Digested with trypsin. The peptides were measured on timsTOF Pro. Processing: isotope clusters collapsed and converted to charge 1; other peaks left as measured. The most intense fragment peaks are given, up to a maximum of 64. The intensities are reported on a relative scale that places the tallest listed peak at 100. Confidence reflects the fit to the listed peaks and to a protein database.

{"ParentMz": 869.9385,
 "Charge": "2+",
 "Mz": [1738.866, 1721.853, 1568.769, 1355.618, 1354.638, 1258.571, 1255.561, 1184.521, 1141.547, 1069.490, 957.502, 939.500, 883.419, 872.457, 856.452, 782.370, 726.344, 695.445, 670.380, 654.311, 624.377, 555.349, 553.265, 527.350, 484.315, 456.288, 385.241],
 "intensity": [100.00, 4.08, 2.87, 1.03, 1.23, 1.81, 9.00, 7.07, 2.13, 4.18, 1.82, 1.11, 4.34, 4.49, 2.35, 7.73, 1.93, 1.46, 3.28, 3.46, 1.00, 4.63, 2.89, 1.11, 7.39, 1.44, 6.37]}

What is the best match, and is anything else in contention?
LGK[+86.0368]VADWTGATYQDK [strong]

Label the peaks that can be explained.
{"precursor": 1738.866, "y11": 1255.561, "y7": 782.370, "b4": 484.315, "y10": 1184.521, "b3": 385.241, "b5": 555.349, "y8": 883.419, "y9": 1069.490, "y5": 654.311, "b6": 670.380, "y4": 553.265, "y13": 1568.769, "b7": 856.452, "b8": 957.502, "y12": 1354.638, "b8-H2O": 939.500}